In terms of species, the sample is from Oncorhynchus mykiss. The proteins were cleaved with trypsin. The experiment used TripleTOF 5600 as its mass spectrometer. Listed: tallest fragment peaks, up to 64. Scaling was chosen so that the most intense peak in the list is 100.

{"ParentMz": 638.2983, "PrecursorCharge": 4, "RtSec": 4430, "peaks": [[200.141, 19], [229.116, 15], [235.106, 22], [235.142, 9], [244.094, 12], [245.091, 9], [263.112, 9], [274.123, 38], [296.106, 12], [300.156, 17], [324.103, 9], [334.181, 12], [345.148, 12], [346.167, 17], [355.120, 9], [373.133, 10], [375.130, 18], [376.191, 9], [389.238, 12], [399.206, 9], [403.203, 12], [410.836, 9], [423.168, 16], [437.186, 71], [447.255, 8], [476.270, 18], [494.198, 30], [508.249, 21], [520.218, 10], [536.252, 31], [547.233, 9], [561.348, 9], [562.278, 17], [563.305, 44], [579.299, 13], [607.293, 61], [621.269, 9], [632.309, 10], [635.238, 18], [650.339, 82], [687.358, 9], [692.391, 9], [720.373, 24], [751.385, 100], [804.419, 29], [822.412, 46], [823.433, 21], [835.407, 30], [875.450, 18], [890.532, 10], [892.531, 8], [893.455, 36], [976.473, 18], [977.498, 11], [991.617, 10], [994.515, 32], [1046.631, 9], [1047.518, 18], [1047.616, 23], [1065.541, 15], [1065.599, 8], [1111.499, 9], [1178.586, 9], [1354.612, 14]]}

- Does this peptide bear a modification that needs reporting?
  Yes. To report: carbamidomethylation on C2.

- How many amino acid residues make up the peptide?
  It contains 23 residues.

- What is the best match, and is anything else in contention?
  LC[Carbamidomethyl]YVALDFENEMATAATSSSLEK (confidence 99%)

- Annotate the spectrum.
  y3 389.24, y4 476.27, y5 563.31, y6 650.34, y7 751.39, y7^2+ 376.19, y8 822.41, y9 893.46, y10 994.52, y11 1065.54, b2 274.12, b3 437.19, b4 536.25, b5 607.29, b6 720.37, b7 835.41, b9 1111.50, b11 1354.61, y8-H2O 804.42, y8-NH3^2+ 403.20, y9-H2O 875.45, y10-NH3 977.50, y11-H2O 1047.52, y12-H2O 1178.59, a5 579.30, int. LD 229.12, int. EN 244.09, int. C[Carbamidomethyl]Y-CO 296.11, int. ALD 300.16, int. C[Carbamidomethyl]Y 324.10, int. ENE 373.13, int. C[Carbamidomethyl]YV 423.17

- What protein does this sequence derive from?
  Actin alpha 2, smooth muscle (LOC110491380, A0A8C7PYN7), residues 230 to 252.

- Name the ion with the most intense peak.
  m/z 751.385 = y7; the last 7 residues (TSSSLEK), charge 1+.